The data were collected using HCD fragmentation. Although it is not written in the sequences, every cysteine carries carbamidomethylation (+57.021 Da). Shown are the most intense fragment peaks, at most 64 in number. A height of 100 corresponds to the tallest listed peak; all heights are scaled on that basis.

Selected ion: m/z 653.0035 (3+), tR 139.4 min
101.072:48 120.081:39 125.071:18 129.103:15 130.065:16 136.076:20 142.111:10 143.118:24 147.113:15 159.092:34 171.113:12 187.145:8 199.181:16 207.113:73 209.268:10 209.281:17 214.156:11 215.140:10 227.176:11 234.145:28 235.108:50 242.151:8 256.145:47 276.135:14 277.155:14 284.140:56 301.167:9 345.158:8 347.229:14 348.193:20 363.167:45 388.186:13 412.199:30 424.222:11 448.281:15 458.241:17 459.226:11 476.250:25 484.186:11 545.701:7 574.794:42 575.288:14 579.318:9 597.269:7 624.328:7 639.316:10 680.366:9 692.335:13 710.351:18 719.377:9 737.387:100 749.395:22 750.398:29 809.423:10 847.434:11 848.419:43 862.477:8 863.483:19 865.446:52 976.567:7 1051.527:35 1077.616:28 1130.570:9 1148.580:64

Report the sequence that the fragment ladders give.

Precursor (3+) at m/z 653.0035: neutral mass 1955.989 Da.

From the C-terminus, the y series, with water plus one proton (19.018) as its origin:
y1 147.113: +128.095 = K
y2 234.145: +87.032 = S
y3 347.229: +113.084 = L/I
y4 448.281: +101.052 = T
y5 579.318: +131.037 = M
y6 680.366: +101.048 = T
y7 737.387: +57.021 = G
y8 865.446: +128.059 = Q
y9 1051.527: +186.081 = W
y10 1148.580: +97.053 = P
Whole peptide (MH+) minus the last y ion: 808.42 = a stretch of undetermined residues

b series read N-terminus first; origin at a proton (1.007):
b2 235.108: +234.101 = a mass that would fit A + Y, or F + S, or H + P
b3 363.167: +128.059 = Q
b4 476.250: +113.083 = L/I
b5 639.316: +163.066 = Y
b6 710.351: +71.035 = A
b7 809.423: +99.072 = V

Result: {234.101}QLYAVPWQGTMTLSK, incomplete where a mass is shown. Any L could be I.

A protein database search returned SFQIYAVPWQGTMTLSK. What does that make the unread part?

234.101: SF, 234.100 by calculation
Peptide mass: 1955.982 Da (calculated).

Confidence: near certain, 99%
Peak assignments: {"immonium Q": 101.072, "immonium F": 120.081, "y1-H2O+": 129.103, "immonium Y": 136.076, "int. AV-CO": 143.118, "y1+": 147.113, "immonium W": 159.092, "int. AV": 171.113, "int. TL-CO": 187.145, "a2+": 207.113, "int. QI-CO": 214.156, "int. TL": 215.140, "y2+": 234.145, "b2+": 235.108, "int. QI": 242.151, "int. PW-CO": 256.145, "int. FQ": 276.135, "int. IY": 277.155, "int. PW": 284.140, "b3-H2O+": 345.158, "y3+": 347.229, "int. IYA": 348.193, "b3+": 363.167, "int. PWQ": 412.199, "y8-H2O++": 424.222, "y4+": 448.281, "b4-H2O+": 458.241, "b4-NH3+": 459.226, "b4+": 476.250, "y10++": 574.794, "y5+": 579.318, "y11++": 624.328, "b5+": 639.316, "y6+": 680.366, "b6-H2O+": 692.335, "b6+": 710.351, "y7-H2O+": 719.377, "y7+": 737.387, "b7+": 809.423, "y8-H2O+": 847.434, "y8-NH3+": 848.419, "y8+": 865.446, "y9+": 1051.527, "y10-H2O+": 1130.570, "y10+": 1148.580}